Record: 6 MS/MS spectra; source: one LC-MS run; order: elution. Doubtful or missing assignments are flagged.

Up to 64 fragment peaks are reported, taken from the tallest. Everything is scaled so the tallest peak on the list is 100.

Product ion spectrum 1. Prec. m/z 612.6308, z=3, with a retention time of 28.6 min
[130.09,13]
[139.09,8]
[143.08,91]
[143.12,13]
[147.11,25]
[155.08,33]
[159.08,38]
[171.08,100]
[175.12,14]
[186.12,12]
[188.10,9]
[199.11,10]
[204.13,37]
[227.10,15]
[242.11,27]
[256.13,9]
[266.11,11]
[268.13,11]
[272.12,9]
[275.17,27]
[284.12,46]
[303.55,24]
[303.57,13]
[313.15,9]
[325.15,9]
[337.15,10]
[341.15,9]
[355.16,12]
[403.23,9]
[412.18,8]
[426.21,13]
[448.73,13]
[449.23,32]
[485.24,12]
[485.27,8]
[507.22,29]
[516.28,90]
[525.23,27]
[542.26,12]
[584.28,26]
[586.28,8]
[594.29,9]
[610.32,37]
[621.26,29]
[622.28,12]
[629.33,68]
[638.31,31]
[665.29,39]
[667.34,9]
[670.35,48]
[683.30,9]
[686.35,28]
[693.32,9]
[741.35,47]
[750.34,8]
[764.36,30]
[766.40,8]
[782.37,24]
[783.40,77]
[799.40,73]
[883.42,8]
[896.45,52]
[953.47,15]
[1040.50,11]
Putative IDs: {"TGPP(+15.99)GP(+15.99)SGISGPP(+15.99)GP(+15.99)P(+15.99)GAAGK": "tentative, 45%", "TGP(+15.99)P(+15.99)GPSGISGPP(+15.99)GP(+15.99)P(+15.99)GAAGK": "speculative, 20%", "something else": "speculative, 35%"}
Measured neutral mass: 1834.871 Da
Peak identities (top candidate):
147.11	y1
204.13	y2
275.17	y3
403.23	y5
516.28	y6
629.33	y7
686.35	y8
799.40	y9
896.45	y10
448.73	y10²⁺
953.47	y11
1040.50	y12
159.08	b2
256.13	b3
426.21	b5
683.30	b8
883.42	b10
130.09	y1-NH3
186.12	y2-H2O
782.37	y9-NH3
665.29	b8-H2O
242.11	internal SGP
268.13	internal GPP(+15.99)
284.12	internal P(+15.99)GP(+15.99)
313.15	internal P(+15.99)GAA
325.15	internal GPP(+15.99)G
341.15	internal GP(+15.99)P(+15.99)G
355.16	internal SGPP(+15.99)
525.23	internal PP(+15.99)GP(+15.99)SG

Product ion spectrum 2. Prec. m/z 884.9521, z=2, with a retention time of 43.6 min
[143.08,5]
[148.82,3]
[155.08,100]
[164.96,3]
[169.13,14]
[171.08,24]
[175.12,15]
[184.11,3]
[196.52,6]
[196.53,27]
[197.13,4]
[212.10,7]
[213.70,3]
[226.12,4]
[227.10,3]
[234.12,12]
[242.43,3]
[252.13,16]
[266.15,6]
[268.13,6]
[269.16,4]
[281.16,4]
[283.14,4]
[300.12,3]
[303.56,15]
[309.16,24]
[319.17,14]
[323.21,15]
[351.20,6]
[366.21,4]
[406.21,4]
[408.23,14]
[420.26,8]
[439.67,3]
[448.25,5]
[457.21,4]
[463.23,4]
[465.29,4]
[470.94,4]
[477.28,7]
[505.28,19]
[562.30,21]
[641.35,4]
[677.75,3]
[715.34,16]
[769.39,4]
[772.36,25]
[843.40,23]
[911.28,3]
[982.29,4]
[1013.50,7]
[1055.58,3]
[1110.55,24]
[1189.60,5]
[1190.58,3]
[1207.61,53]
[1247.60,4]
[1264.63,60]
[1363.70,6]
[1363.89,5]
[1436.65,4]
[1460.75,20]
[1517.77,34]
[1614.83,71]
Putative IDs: {"GPPGPVGPPGLAGPP(+15.99)GESGR": "fair, 70%", "something else": "speculative, 30%"}
Measured neutral mass: 1767.890 Da
Peak identities:
175.12	y1
319.17	y3
715.34	y7
772.36	y8
843.40	y9
1013.50	y11
1110.55	y12
1207.61	y13
1264.63	y14
1363.70	y15
1460.75	y16
1517.77	y17
1614.83	y18
155.08	b2
252.13	b3
309.16	b4
406.21	b5
505.28	b6
562.30	b7
1189.60	y13-H2O
1190.58	y13-NH3
1247.60	y14-NH3
234.12	b3-H2O
641.35	b8-H2O
281.16	a4
477.28	a6
143.08	internal P(+15.99)G-CO
169.13	internal PV-CO
171.08	internal P(+15.99)G
197.13	internal PV
226.12	internal AGP
268.13	internal GPP(+15.99)
300.12	internal P(+15.99)GE
351.20	internal PGPV
408.23	internal PGPVG
448.25	internal PPGPV

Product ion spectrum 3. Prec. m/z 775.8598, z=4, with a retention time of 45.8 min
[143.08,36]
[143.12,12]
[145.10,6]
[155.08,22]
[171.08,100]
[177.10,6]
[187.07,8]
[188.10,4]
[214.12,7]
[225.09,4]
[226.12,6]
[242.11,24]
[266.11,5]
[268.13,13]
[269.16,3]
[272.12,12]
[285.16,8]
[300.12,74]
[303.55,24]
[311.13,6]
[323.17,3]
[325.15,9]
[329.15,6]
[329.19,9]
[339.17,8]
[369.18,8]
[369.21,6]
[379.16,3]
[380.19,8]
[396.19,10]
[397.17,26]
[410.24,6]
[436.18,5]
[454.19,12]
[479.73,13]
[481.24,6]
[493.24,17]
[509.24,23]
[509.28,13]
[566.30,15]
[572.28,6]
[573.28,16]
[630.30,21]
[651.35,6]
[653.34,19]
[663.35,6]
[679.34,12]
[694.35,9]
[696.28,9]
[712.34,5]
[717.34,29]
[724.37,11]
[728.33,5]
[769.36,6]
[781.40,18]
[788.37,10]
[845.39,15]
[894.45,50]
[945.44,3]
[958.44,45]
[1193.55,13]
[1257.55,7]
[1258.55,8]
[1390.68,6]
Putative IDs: {"GLP(+15.99)GPP(+15.99)GAPGPQGFQGPP(+15.99)GEP(+15.99)GEP(+15.99)GASGPM(+15.99)GPR": "speculative, 15%", "GLP(+15.99)GPPGAP(+15.99)GPQGFQGPP(+15.99)GEP(+15.99)GEP(+15.99)GASGPM(+15.99)GPR": "speculative, 10%", "GLP(+15.99)GPP(+15.99)GAPGPQGFQGPP(+15.99)GEP(+15.99)GEP(+15.99)GASGP(+15.99)MGPR": "speculative, 5%", "something else": "fair, 70%"}
Measured neutral mass: 3099.410 Da
Peak identities (top candidate):
329.19	y3
573.28	y5
630.30	y6
717.34	y7
788.37	y8
845.39	y9
958.44	y10
479.73	y10²⁺
1257.55	y13
679.34	b8
1390.68	b15
509.28	y5-CH4SO
566.30	y6-CH4SO
653.34	y7-CH4SO
724.37	y8-CH4SO
781.40	y9-CH4SO
894.45	y10-CH4SO
1193.55	y13-CH4SO
323.17	b4-H2O
143.12	a2
651.35	a8
226.12	internal GAP
242.11	internal P(+15.99)GA
268.13	internal P(+15.99)GP
300.12	internal P(+15.99)GE
325.15	internal GPP(+15.99)G
329.15	internal P(+15.99)GAS
339.17	internal PP(+15.99)GA
380.19	internal PGPQ
396.19	internal QGPP(+15.99)
397.17	internal PP(+15.99)GE
493.24	internal PP(+15.99)GAPG
509.24	internal P(+15.99)GPP(+15.99)GA
1258.55	y13+i

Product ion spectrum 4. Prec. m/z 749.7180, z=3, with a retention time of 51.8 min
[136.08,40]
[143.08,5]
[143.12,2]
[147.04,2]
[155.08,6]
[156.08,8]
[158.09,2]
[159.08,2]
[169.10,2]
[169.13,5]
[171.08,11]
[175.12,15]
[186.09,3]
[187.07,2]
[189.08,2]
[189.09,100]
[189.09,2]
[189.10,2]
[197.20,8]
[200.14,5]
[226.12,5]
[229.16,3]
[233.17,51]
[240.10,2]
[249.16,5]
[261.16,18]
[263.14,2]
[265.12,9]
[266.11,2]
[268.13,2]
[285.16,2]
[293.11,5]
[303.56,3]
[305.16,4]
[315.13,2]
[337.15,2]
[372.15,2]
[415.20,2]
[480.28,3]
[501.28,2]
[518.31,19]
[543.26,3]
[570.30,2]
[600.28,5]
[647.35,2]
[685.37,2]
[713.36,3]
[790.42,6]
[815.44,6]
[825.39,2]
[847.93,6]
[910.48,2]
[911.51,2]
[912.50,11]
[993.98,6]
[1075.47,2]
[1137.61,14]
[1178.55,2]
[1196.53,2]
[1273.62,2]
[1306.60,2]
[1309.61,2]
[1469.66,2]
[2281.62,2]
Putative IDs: {"FLYEDQTGRPQPPAQ(+0.98)PVFR": "good, 90%"}
Cleavages seen: 9 of 18
Measured neutral mass: 2246.132 Da
Peak identities:
175.12	y1
518.31	y4
647.35	y5
815.44	y7
912.50	y8
1137.61	y10
790.42	y14²⁺
847.93	y15²⁺
993.98	y17²⁺
261.16	b2
158.09	y1-NH3
305.16	y2-NH3
501.28	y4-NH3
233.17	a2
159.08	internal TG
169.10	internal PA
226.12	internal PQ
265.12	internal YE-CO
293.11	internal YE
136.08	imm Y

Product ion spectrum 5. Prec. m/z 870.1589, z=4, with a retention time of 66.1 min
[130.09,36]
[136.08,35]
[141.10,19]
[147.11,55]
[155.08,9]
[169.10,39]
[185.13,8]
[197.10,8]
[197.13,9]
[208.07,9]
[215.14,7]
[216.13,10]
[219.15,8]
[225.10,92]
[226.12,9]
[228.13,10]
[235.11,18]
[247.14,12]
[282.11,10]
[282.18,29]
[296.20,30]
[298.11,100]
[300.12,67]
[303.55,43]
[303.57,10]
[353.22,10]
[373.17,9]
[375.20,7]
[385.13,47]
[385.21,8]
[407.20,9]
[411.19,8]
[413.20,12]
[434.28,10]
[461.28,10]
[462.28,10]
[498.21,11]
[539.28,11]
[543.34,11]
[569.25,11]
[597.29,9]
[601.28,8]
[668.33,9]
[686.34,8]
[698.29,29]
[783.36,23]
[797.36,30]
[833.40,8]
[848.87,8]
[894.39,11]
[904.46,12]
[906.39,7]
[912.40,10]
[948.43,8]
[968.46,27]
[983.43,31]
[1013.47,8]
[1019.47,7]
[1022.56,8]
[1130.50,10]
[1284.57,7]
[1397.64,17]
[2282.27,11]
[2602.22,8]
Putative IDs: {"SHC(+57.02)IAEVKEDDLPSDLPALAADFAEDKEIC(+47.98)K": "good, 90%"}
Cleavages seen: 16 of 30
Measured neutral mass: 3476.606 Da
Peak identities:
147.11	y1
298.11	y2
411.19	y3
668.33	y5
783.36	y6
912.40	y7
983.43	y8
1130.50	y9
225.10	b2
385.13	b3
498.21	b4
569.25	b5
698.29	b6
797.36	b7
1397.64	b12
848.87	b15²⁺
130.09	y1-NH3
894.39	y7-H2O
197.10	a2
141.10	internal PA-CO
169.10	internal PA
185.13	internal IA
282.11	internal PSD-H2O
282.18	internal LPA
300.12	internal PSD
353.22	internal PALA
373.17	internal KED
413.20	internal DLPS
539.28	internal PALAAD

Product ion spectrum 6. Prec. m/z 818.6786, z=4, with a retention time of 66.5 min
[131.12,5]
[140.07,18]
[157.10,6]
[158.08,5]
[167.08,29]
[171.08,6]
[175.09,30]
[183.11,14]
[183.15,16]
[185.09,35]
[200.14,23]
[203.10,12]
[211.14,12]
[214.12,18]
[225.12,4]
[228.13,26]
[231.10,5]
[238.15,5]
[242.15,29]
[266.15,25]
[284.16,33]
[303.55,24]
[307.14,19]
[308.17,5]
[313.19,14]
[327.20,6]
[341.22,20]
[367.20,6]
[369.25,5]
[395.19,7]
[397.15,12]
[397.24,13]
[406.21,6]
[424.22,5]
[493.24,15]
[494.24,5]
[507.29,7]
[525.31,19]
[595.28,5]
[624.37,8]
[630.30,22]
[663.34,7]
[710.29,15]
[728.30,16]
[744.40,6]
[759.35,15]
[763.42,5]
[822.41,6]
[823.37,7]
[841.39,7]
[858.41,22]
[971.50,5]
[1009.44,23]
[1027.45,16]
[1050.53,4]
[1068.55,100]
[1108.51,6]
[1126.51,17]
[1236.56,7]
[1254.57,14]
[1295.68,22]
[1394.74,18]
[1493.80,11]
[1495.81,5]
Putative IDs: {"ETW(+15.99)TGHIGEVQPSVLQVVNLPIVEHSVC(+57.02)K": "fair, 65%", "ETWTGH(+15.99)IGEVQPSVLQVVNLPIVEHSVC(+57.02)K": "speculative, 10%", "something else": "speculative, 25%"}
Measured neutral mass: 3270.685 Da
Peak identities (top candidate):
307.14	y2
406.21	y3
493.24	y4
630.30	y5
759.35	y6
858.41	y7
971.50	y8
1068.55	y9
1295.68	y11
1394.74	y12
1493.80	y13
231.10	b2
728.30	b6
841.39	b7
1027.45	b9
1126.51	b10
1254.57	b11
1050.53	y9-H2O
710.29	b6-H2O
823.37	b7-H2O
1009.44	b9-H2O
1108.51	b10-H2O
1236.56	b11-H2O
203.10	a2
157.10	internal PS-CO
167.08	internal PS-H2O
183.15	internal LP-CO
185.09	internal PS
200.14	internal VQ-CO
211.14	internal LP
214.12	internal VN
228.13	internal VQ
242.15	internal LQ
266.15	internal PSV-H2O
284.16	internal PSV
308.17	internal GHI
313.19	internal VVN
327.20	internal QVV
341.22	internal VLQ
397.24	internal PSVL
525.31	internal PSVLQ
624.37	internal PSVLQV
663.34	internal PIVEHS

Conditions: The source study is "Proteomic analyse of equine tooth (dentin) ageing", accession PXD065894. Organism of origin: Equus caballus. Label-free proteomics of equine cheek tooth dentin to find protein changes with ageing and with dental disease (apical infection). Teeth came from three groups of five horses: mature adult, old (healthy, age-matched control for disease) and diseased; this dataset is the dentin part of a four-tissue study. Peptides were generated by digestion with trypsin. Run on Q Exactive HF.